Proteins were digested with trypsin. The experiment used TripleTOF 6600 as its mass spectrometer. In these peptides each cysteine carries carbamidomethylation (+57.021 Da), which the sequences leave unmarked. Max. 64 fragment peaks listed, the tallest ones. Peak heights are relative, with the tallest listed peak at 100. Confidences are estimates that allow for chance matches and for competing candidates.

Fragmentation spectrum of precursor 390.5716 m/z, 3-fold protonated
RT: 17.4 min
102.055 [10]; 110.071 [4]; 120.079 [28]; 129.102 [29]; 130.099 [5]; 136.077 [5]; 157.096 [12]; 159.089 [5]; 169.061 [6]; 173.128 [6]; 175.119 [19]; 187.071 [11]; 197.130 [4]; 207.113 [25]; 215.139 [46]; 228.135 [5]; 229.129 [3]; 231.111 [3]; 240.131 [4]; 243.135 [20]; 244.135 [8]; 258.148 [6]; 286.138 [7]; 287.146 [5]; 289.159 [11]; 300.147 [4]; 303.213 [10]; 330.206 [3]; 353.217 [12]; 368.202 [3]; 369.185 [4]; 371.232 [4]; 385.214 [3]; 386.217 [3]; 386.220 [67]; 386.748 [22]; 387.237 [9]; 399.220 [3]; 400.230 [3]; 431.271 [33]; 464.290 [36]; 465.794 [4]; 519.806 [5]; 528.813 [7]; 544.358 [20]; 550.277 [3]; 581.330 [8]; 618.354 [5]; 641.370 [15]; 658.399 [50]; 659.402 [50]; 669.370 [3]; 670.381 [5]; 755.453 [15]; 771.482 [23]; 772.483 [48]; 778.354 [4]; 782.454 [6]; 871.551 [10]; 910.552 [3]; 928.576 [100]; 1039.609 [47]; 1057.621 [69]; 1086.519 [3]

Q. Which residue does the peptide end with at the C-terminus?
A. Arginine, symbol R.

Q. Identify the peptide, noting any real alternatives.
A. LEGVINIQKR
Probability: 99%

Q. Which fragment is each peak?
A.
| m/z | ion |
|---|---|
| 102.06 | imm(E) |
| 175.12 | y1 |
| 215.14 | a2 |
| 243.14 | b2 |
| 286.14 | int. EGV |
| 303.21 | y2 |
| 399.22 | b4 |
| 431.27 | y3 |
| 464.29 | y8²⁺ |
| 519.81 | y9-H2O²⁺ |
| 528.81 | y9²⁺ |
| 544.36 | y4 |
| 641.37 | y5-NH3 |
| 658.40 | y5 |
| 771.48 | y6 |
| 910.55 | y8-NH3 |

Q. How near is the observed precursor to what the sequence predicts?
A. m/z (calc) = 390.5715; error = +0.1 ppm.

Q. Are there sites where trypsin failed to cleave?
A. It contains 1, located after K9.

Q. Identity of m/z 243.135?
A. m/z 243.135 represents b2, namely the first 2 residues (LE), charge 1+.

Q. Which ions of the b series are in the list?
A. b2 and b4.